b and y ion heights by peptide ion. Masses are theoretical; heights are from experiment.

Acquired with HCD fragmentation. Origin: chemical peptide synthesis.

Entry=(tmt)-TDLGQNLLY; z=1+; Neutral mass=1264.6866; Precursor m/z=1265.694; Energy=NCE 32
#Ion m/z,int,Ion
331.22,80,b1+
446.24,550,b2+
559.33,240,b3+
616.35,220,b4+
744.41,400,b5+
858.45,1000,b6+
971.54,840,b7+
1084.62,520,b8+

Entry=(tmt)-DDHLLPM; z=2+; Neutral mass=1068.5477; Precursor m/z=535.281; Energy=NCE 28
#Ion m/z,int,Ion
247.11,1000,y2+
355.69,270,b4++
360.20,50,y3+
412.23,120,b5++
460.22,50,b2+
460.76,10,b6++
597.28,140,b3+
710.37,210,b4+
823.45,540,b5+

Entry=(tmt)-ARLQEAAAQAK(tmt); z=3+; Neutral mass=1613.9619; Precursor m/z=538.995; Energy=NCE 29
#Ion m/z,int,Ion
288.19,80,y3++
323.71,40,y4++
376.28,440,y1+
414.25,500,b5++
447.31,920,y2+
449.77,300,b6++
485.29,760,b7++
520.81,860,b8++
575.37,700,y3+
584.84,1000,b9++
620.35,400,b10++
646.41,470,y4+
717.45,220,y5+
788.48,230,y6+
898.53,50,b6+
969.57,150,b7+
1040.60,170,b8+

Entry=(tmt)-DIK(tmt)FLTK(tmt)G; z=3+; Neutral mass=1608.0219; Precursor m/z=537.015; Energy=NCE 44
#Ion m/z,int,Ion
345.20,1000,b1+
408.27,230,b3++
433.30,280,y2+
458.28,250,b2+
481.81,300,b4++
534.34,480,y3+
538.35,200,b5++
576.38,150,y6++
588.87,70,b6++
632.92,260,y7++
647.43,310,y4+
794.50,250,y5+
815.54,70,b3+
962.61,60,b4+
1075.69,20,b5+
1176.74,30,b6+

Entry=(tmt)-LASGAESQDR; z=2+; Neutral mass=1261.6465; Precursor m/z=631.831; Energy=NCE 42
#Ion m/z,int,Ion
175.12,1000,y1+
343.25,330,b1+
414.29,140,b2+
501.32,70,b3+
505.24,280,y4+
558.34,210,b4+
629.38,240,b5+
758.42,290,b6+
762.34,50,y7+
845.46,80,b7+
849.37,140,y8+
920.41,290,y9+
1088.54,160,b9+

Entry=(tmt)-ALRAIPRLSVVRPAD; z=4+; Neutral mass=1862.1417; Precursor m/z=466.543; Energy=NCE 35
#Ion m/z,int,Ion
134.04,136,y1+
285.70,318,b3++
301.21,212,b1+
302.13,242,y3+
321.22,106,b4++
336.56,485,b7+++
374.26,30,b8+++
377.76,485,b5++
403.27,106,b9+++
414.29,182,b2+
426.29,591,b6++
436.29,439,b10+++
458.24,167,y4+
469.31,303,b11+++
483.96,30,y13+++
504.34,15,b7++
521.35,76,b12+++
553.70,30,b13+++
555.32,1000,y10++
557.30,591,y5+
560.88,15,b8++
611.87,182,y11++
647.39,394,y12++
653.93,30,b10++
656.37,227,y6+
703.46,45,b11++
743.40,303,y7+
856.49,151,y8+

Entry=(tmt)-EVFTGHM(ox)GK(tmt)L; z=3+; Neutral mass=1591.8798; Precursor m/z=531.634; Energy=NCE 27
#Ion m/z,int,Ion
347.21,130,y4++
359.21,40,b1+
415.74,360,y5++
444.25,140,y6++
450.74,1000,b6++
458.28,40,b2+
489.36,70,y2+
494.78,50,y7++
524.26,830,b7++
546.38,900,y3+
552.77,70,b8++
568.31,20,y8++
605.35,60,b3+
617.84,20,y9++
693.42,430,y4+
706.40,90,b4+
763.42,420,b5+
887.50,10,y6+
900.48,70,b6+

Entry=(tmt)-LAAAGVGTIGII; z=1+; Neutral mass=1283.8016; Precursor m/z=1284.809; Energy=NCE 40
#Ion m/z,int,Ion
343.25,760,b1+
414.29,1000,b2+
485.33,820,b3+
556.37,520,b4+
613.39,710,b5+
712.46,180,b6+
769.48,210,b7+
870.52,70,b8+
1040.63,10,b10+

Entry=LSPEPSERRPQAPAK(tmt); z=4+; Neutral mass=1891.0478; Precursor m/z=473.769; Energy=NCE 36
#Ion m/z,int,Ion
201.12,130,b2+
272.69,50,y3++
376.28,70,y1+
384.91,40,y8+++
447.31,30,y2+
489.29,830,y11+++
498.81,20,y7++
532.30,160,y12+++
544.37,130,y3+
564.65,1000,y13+++
575.30,10,b10++
576.86,60,y8++
593.66,330,y14+++
615.40,30,y4+
733.43,60,y11++
840.51,40,y6+